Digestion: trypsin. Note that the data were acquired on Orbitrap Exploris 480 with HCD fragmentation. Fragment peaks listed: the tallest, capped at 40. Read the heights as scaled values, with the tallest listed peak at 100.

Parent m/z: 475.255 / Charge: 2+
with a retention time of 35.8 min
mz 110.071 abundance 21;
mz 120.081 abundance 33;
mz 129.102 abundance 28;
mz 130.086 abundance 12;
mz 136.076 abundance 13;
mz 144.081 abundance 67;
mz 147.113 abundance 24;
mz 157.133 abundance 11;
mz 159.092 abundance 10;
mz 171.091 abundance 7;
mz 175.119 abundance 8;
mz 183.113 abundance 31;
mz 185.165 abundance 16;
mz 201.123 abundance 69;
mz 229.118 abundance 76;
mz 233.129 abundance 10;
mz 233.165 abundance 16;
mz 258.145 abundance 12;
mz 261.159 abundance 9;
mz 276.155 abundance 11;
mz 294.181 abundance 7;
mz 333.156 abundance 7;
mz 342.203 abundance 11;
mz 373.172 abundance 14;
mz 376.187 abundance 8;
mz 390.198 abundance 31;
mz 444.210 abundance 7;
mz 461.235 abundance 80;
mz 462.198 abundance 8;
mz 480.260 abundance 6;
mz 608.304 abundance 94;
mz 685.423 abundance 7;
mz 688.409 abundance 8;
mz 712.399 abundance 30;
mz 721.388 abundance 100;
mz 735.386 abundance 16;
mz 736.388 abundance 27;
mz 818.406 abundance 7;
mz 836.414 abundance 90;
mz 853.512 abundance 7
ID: LDLFANEK (prob. 99%)
PTMs: none
Calculated mass: 948.4916 Da
Bonds covered: 7 of 7
Neutral mass: 948.495 Da
Order taken from the database: none
Peak identities: 120.081 immonium F; 129.102 y1-H2O; 130.086 y1-NH3; 147.113 y1; 201.123 a2; 229.118 b2; 233.165 int LF-CO; 258.145 y2-H2O; 261.159 int LF; 276.155 y2; 333.156 int FAN; 342.203 b3; 373.172 y3-NH3; 376.187 int DLF; 390.198 y3; 444.210 y4-NH3; 461.235 y4; 462.198 int FANE; 608.304 y5; 721.388 y6; 818.406 y7-H2O; 836.414 y7